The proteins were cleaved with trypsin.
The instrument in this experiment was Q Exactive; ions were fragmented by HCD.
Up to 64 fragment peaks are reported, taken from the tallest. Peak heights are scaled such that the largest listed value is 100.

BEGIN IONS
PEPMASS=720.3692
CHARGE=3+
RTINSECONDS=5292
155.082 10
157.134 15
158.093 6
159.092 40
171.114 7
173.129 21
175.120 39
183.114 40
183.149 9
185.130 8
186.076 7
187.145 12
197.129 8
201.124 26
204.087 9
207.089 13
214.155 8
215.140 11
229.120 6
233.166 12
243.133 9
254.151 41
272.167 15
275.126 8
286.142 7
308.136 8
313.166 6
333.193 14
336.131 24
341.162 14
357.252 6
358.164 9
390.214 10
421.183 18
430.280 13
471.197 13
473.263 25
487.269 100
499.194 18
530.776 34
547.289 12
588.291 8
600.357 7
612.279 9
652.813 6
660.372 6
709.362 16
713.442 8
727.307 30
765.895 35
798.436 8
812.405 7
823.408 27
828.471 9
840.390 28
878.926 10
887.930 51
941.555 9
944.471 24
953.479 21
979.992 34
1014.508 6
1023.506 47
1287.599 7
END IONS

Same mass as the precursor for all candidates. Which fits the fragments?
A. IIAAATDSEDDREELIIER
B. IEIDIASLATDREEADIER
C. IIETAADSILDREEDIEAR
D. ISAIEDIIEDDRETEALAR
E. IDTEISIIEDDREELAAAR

D.

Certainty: very strong, 99%
Interpreted peaks: 157.134 = int(AI-CO); 158.093 = y1-NH3; 173.129 = a2; 175.120 = y1; 183.114 = b2-H2O; 185.130 = int(AI); 201.124 = b2; 215.140 = int(IE-CO); 229.120 = int(DI); 243.133 = int(IE); 254.151 = b3-H2O; 358.164 = int(IED); 430.280 = y4; 473.263 = y8++; 530.776 = y9++; 588.291 = y10++; 652.813 = y11++; 660.372 = y6; 765.895 = y13++; 823.408 = y14++; 878.926 = y15-H2O++; 887.930 = y15++; 944.471 = y16++; 979.992 = y17++; 1014.508 = y18-H2O++; 1023.506 = y18++; 1287.599 = y11-NH3